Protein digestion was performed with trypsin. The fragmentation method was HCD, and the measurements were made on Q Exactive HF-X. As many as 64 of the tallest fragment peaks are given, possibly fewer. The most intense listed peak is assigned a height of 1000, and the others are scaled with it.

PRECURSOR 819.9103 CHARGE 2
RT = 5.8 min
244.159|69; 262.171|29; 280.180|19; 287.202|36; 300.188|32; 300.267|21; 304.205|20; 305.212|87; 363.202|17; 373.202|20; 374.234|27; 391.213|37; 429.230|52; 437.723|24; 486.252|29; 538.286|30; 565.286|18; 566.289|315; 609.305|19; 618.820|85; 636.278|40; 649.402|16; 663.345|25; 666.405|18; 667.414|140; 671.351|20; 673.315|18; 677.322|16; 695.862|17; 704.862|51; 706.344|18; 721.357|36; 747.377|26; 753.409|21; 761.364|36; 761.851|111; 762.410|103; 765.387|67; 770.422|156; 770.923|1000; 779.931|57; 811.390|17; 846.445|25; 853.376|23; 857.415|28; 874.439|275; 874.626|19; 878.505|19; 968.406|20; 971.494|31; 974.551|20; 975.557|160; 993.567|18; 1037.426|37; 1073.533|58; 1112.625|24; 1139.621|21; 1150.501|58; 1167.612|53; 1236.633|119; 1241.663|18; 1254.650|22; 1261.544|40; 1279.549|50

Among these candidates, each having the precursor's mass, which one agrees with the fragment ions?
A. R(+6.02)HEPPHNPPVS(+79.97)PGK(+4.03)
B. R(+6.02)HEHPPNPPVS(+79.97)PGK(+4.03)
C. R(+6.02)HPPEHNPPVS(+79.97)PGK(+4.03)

B, sequence R(+6.02)HEHPPNPPVS(+79.97)PGK(+4.03). Matched b and y ions stand at 9 for A, 12 for B and 8 for C.

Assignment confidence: 99%
Interpreted peaks: {"287.20": "y3-H2O", "300.19": "b2", "305.21": "y3", "374.23": "y4-H3PO4", "429.23": "b3", "437.72": "b7++", "486.25": "b8++", "566.29": "b4", "618.82": "b11-H3PO4++", "663.35": "b5", "667.41": "y7-H3PO4", "695.86": "b13-H3PO4++", "747.38": "y7-H2O", "765.39": "y7", "770.92": "precursor-H3PO4++", "846.45": "a7", "857.42": "b7-NH3", "874.44": "b7", "878.51": "y9-H3PO4", "971.49": "b8", "975.56": "y10-H3PO4", "1073.53": "y10", "1112.63": "y11-H3PO4", "1139.62": "a10", "1167.61": "b10", "1236.63": "b11-H3PO4", "1241.66": "y12-H3PO4"}